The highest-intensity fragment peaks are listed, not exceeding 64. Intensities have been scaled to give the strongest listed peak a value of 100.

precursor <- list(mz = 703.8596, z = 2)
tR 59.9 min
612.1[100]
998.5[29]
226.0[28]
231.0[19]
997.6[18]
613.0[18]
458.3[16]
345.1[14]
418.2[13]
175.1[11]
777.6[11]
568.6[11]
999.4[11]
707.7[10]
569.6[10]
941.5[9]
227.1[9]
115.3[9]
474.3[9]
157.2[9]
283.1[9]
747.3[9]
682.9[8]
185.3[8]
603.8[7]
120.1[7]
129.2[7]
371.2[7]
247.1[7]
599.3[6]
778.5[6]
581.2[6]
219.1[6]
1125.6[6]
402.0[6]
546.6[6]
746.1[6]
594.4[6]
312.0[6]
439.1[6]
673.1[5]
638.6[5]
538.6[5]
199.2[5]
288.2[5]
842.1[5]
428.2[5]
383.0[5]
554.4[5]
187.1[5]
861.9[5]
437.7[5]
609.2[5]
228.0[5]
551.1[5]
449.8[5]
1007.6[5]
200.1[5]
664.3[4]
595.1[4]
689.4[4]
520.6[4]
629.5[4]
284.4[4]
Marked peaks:
175.1  y1
474.3  y4
777.6  y7
997.6  y9
1125.6  y10
612.1  y11²⁺
185.3  b2
689.4  y6-NH3
157.2  a2 or y1-H2O
778.5  y7 M+1
ID: ALPQGYATMLGER (confidence 0.99)
Molecular formula: C61H99N17O19S | Mass error: +1.6 ppm | Intensity explained: 30% | Cleavages seen: 6 of 12 | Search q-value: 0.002 | Measured neutral mass: 1405.705 Da

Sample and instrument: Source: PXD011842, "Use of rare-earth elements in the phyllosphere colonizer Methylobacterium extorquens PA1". The sample was obtained from Methylorubrum extorquens PA1. Sample conditions: strain: PA1; material: bacterial cells. Enzymatic digestion was performed using trypsin. Instrument: Orbitrap Fusion; fragmentation: HCD. Fragment m/z values are accurate only to about 0.5.